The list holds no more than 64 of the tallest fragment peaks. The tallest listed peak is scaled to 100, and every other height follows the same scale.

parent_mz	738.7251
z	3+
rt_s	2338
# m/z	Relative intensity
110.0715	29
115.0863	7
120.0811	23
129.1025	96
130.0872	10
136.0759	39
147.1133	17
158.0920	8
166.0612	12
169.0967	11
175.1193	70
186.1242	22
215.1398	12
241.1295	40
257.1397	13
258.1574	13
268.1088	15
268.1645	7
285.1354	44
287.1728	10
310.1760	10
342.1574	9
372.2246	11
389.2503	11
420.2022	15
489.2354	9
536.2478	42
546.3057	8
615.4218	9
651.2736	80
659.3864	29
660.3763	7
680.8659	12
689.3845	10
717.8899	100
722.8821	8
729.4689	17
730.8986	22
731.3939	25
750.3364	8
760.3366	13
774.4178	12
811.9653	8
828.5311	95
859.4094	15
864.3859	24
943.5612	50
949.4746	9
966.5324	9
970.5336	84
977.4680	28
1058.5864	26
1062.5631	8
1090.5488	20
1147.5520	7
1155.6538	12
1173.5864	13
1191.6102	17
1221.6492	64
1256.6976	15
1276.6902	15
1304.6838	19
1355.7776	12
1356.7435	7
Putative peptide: FHGYSPAVVTGKPVDLGGSLGR - 99%
Mods: none; Calculated mass: 2213.1593 Da; Intensity explained: 30%; Precursor neutral mass: 2213.153 Da; Stretches of unproven order: F1-H2, Y4-S5, P6-A7, G11-K12, P13-V14, G17-G21
Interpreted peaks:
175.1193 → y1
546.3057 → y6
659.3864 → y7
774.4178 → y8
970.5336 → y10
1155.6538 → y12
1256.6976 → y13
1355.7776 → y14
811.9653 → y17^2+
285.1354 → b2
342.1574 → b3
760.3366 → b7
859.4094 → b8
158.0920 → y1-17
257.1397 → a2
268.1645 → int(PAV)
287.1728 → int(TGK)
110.0715 → immonium H
120.0811 → immonium F
136.0759 → immonium Y

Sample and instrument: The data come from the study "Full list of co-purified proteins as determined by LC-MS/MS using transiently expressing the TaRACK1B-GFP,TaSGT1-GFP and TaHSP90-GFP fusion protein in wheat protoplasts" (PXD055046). Organism(s): Triticum aestivum. Sample conditions: material: protoplasts; genotype: transient expression of TaSGT1-GFP; treatment: bait TaSGT1-GFP; time: 16 h after transfection; extract: immunoprecipitation eluate. Protein cleavage by trypsin. Acquired with HCD fragmentation.